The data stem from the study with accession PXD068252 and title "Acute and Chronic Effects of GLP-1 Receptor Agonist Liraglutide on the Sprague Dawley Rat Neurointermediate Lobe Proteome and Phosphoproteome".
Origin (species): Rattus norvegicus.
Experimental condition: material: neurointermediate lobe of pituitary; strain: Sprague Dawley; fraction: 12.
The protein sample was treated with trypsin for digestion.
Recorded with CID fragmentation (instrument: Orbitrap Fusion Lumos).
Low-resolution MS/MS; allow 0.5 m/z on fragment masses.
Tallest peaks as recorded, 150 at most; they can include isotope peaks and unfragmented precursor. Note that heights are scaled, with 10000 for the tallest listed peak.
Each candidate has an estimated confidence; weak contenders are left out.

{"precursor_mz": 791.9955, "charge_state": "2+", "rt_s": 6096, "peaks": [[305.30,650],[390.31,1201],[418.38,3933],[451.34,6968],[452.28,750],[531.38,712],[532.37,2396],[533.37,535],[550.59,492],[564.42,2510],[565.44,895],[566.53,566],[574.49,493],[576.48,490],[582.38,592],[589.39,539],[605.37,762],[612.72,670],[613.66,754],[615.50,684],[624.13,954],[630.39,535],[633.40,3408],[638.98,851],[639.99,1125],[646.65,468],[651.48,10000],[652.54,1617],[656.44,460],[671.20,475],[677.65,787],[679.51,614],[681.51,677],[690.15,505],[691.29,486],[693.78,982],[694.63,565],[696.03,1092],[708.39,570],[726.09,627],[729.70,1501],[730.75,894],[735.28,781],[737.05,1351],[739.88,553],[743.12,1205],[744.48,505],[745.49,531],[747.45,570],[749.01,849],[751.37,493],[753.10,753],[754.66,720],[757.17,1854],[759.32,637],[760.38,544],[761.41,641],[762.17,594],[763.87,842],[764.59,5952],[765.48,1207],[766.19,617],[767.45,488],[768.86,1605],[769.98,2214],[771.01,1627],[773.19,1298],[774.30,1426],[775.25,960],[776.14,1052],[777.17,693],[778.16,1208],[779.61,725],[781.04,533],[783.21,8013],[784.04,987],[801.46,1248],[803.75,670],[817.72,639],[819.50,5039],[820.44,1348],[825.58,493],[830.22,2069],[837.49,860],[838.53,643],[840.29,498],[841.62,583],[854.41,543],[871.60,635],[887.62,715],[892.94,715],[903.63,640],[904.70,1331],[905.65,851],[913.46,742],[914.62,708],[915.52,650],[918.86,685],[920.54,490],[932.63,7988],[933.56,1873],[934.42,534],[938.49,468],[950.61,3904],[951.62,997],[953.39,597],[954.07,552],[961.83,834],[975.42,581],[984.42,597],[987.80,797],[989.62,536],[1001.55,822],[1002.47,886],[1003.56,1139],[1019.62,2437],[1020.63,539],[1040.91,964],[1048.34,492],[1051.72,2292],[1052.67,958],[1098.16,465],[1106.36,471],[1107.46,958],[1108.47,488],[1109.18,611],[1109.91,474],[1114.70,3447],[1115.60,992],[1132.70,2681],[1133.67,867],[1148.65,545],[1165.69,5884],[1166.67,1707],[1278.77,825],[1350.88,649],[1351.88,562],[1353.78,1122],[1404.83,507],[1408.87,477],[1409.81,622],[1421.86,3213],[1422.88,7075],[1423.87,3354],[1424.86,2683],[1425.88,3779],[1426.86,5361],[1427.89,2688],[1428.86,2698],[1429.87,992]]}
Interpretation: (tmtpro)-LNTWISLK(tmtpro)
Chance of being right: 0.99
Modified residues: a TMTpro tag on the N-terminus and a TMTpro tag on K8
Calculated mass: 1581.9740 Da
Precursor mass error: +1.6 ppm
Explained intensity: 45%
Observed mass: 1581.976 Da
Order taken from the database: none
Fragment assignments:
  451.34 y1
  564.42 y2
  651.48 y3
  764.59 y4
  950.61 y5
  1051.72 y6
  1165.69 y7
  418.38 b1
  532.37 b2
  633.40 b3
  819.50 b4
  932.63 b5
  1019.62 b6
  1132.70 b7
  1148.65 y7-NH3
  615.50 b3-H2O
  801.46 b4-H2O
  1001.55 b6-H2O
  1114.70 b7-H2O
  390.31 a1
  605.37 a3
  783.21 parent-H2O^2+
  452.28 y1 M+1
  533.37 b2 M+1
  565.44 y2 M+1
  652.54 y3 M+1
  765.48 y4 M+1
  820.44 b4 M+1
  951.62 y5 M+1
  1020.63 b6 M+1
  1052.67 y6 M+1
  1115.60 b7-H2O M+1
  1133.67 b7 M+1
  1166.67 y7 M+1